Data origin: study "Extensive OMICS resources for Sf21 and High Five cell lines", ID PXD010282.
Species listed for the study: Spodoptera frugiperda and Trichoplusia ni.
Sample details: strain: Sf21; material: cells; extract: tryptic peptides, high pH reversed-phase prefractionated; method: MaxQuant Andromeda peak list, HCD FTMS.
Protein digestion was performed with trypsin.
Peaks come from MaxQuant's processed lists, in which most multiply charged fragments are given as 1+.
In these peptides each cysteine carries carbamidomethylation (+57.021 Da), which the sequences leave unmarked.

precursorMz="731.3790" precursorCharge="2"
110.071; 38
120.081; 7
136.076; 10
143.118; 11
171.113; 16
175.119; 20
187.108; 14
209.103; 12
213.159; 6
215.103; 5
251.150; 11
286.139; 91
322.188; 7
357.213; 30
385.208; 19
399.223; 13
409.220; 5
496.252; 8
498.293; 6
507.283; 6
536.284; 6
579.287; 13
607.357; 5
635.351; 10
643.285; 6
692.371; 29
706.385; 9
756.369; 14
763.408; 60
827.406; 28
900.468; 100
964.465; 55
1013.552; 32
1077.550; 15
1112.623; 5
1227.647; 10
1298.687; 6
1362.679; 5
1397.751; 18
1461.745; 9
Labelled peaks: [(175.119, "y1"), (409.220, "y3"), (496.252, "y4"), (643.285, "y5"), (756.369, "y6"), (827.406, "y7"), (964.465, "y8"), (1077.550, "y9"), (1362.679, "y12"), (171.113, "b2"), (286.139, "b3"), (385.208, "b4"), (498.293, "b5"), (635.351, "b6"), (706.385, "b7"), (579.287, "y5-CH4SO"), (692.371, "y6-CH4SO"), (763.408, "y7-CH4SO"), (900.468, "y8-CH4SO"), (1013.552, "y9-CH4SO"), (1112.623, "y10-CH4SO"), (1227.647, "y11-CH4SO"), (1298.687, "y12-CH4SO"), (143.118, "a2"), (357.213, "a4"), (607.357, "a6"), (1461.745, "parent"), (187.108, "internal DV-CO"), (209.103, "internal HA"), (213.159, "internal VL"), (215.103, "internal DV"), (251.150, "internal LH"), (322.188, "internal LHA"), (399.223, "internal ADVL"), (110.071, "imm(H)"), (136.076, "imm(Y)")]
Potential peptides:
#1 VADVLHALM(ox)SAYR (0.99)
Molecular formula: C64H104N18O19S
Precursor error: -0.8 ppm
Explained intensity: 95%
Backbone bonds with an ion: 11 of 12
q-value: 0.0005
Observed mass: 1460.743 Da
Stretches of unproven order: A11-Y12